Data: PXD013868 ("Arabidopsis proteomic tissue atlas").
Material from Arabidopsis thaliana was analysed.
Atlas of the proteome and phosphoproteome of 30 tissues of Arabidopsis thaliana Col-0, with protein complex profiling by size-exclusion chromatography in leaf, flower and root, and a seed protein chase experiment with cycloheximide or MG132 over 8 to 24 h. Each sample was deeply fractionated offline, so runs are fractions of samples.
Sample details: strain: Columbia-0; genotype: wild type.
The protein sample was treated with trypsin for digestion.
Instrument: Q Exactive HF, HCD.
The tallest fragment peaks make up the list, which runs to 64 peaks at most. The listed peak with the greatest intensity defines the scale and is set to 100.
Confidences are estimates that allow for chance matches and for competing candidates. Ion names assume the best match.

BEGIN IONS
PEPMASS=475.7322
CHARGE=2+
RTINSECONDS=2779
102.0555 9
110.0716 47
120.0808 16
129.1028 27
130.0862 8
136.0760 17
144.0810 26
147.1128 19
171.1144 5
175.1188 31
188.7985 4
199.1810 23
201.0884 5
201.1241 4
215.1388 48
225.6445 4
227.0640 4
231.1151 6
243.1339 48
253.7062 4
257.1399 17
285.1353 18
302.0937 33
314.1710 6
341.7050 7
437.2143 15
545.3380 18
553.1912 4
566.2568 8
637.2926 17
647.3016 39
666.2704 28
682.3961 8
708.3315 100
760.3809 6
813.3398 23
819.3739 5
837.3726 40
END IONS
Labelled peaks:
| m/z | ion |
|---|---|
| 175.1188 | y1 |
| 437.2143 | y3 |
| 566.2568 | y4 |
| 637.2926 | y5 |
| 708.3315 | y6 |
| 837.3726 | y7 |
| 243.1339 | b2 |
| 314.1710 | b3 |
| 215.1388 | a2 |
| 201.0884 | int EA |
| 102.0555 | immonium E |
| 120.0808 | immonium F |
Peptide candidates:
1. IEAAEFDR: 99%
Chemical formula: C41H63N11O15 | Monoisotopic mass: 949.4505 Da | Bonds covered: 6 of 7 | Precursor neutral mass: 949.450 Da | Stretches of unproven order: F6-D7